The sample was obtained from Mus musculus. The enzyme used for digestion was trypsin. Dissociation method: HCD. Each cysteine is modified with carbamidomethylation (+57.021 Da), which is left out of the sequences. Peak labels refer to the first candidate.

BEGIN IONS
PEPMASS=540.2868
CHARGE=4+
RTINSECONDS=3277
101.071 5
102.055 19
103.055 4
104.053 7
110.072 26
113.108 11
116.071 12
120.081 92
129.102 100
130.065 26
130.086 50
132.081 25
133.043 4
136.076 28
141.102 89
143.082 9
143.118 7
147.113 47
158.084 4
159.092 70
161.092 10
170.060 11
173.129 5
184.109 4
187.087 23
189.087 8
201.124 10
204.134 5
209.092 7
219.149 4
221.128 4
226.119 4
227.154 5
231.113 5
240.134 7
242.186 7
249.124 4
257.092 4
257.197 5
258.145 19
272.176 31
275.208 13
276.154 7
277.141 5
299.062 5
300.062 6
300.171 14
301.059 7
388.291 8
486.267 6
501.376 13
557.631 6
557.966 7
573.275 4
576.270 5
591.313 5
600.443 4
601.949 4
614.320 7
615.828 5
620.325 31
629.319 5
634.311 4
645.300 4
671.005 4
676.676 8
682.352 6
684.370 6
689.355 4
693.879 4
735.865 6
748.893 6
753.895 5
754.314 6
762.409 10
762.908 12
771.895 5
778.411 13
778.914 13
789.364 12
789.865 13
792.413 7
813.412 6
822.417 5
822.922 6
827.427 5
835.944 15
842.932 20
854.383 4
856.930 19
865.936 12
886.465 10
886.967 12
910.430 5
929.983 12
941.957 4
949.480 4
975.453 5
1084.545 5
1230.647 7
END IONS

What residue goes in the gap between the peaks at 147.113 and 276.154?
The spacing comes out at 129.041. That corresponds to glutamate (E), residue mass 129.043.

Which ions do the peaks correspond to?
y1 +K at 147.113, y2 +E at 276.154, y10 at 1230.647, y10^2 at 615.828, y11^2 +R at 693.879, y12^2 +H at 762.409, y13^2 +F at 835.944, y13^3 at 557.631, y14^2 +T at 886.465, y14^3 at 591.313, y15^2 +S at 929.983, y15^3 at 620.325, y16^3 +W at 682.352, b2 +LW at 300.171, y1-H2O at 129.102, y1-NH3 at 130.086, y2-H2O at 258.145, y12-NH3^2 at 753.895, y13-NH3^2 at 827.427, a2 at 272.176, imm(E) at 102.055, imm(H) at 110.072, imm(F) at 120.081, imm(C(cam)) at 133.043, imm(W) at 159.092, y13^3 iso1 at 557.966, y12^2 iso1 at 762.908, y14^2 iso1 at 886.967

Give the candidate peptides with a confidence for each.
LWSTFHRPELVRSCLEK
Probability: 0.99

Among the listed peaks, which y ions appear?
y1, y2, y10, y11, y12, y13, y14, y15 and y16.

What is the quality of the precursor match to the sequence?
Calculation gives m/z 540.2861, hence an error of +1.3 ppm.

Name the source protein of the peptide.
3-alpha-hydroxysteroid dehydrogenase type 1 (Akr1c14, Q91WT7), residues 85 to 101.